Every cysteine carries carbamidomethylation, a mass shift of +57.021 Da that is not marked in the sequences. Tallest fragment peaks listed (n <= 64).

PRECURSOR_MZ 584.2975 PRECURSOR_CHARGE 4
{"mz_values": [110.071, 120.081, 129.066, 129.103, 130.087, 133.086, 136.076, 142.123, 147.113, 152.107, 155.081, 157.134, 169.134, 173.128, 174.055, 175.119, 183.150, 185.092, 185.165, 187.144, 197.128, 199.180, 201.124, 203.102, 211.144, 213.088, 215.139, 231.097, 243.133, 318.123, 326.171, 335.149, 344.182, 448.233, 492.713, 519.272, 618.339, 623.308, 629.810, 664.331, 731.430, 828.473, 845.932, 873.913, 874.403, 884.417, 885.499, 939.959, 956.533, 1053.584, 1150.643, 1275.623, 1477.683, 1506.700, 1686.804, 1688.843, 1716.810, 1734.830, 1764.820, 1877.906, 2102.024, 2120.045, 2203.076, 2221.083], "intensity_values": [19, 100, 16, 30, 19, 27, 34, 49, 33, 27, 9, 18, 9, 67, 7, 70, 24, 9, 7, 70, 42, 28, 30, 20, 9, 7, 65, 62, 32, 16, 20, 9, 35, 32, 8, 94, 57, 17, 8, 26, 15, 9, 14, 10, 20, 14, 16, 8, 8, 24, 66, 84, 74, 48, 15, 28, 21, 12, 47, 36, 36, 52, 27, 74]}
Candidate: LTELISSLSDSPPAGPLVALCR with a calcium ion in place of two protons (+37.947 Da); the site is not settled
Match confidence: high, 90%
Neutral mass: 2333.161 Da
Fragment annotation:
m/z 519.272: y4
m/z 2221.083: y21
m/z 1477.683: y14
m/z 175.119: y1
m/z 187.144: a2
m/z 173.128: internal IS-CO
m/z 1150.643: y11
m/z 215.139: b2
m/z 231.097: internal TE
m/z 618.339: y5
m/z 2120.045: y20
m/z 1506.700: b15
m/z 1764.820: y17
m/z 197.128: b2-H2O
m/z 1877.906: y18
m/z 2102.024: y20-H2O
m/z 344.182: b3
m/z 243.133: internal EL
m/z 448.233: y3
m/z 201.124: internal IS
m/z 1688.843: a17
m/z 2203.076: y21-H2O
m/z 183.150: internal PL-CO
m/z 1053.584: y10
m/z 1716.810: b17
m/z 874.403: y17-NH3²⁺
m/z 203.102: internal TE-CO
m/z 326.171: b3-H2O
m/z 318.123: y2-NH3
m/z 129.066: internal AG
m/z 885.499: y8
m/z 731.430: y6
m/z 873.913: y17-H2O²⁺
m/z 828.473: y7
m/z 211.144: internal PL
m/z 155.081: internal GP
m/z 335.149: y2
m/z 185.092: internal SP
m/z 956.533: y9
m/z 213.088: internal TE-H2O

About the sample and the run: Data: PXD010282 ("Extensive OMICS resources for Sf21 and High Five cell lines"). The study's record names Spodoptera frugiperda and Trichoplusia ni. Experimental condition: strain: Sf21; material: cells; extract: tryptic peptides, high pH reversed-phase prefractionated; method: MaxQuant Andromeda peak list, HCD FTMS. Digested with trypsin. Fragments with a clear isotope pattern were recalculated as singly charged ions.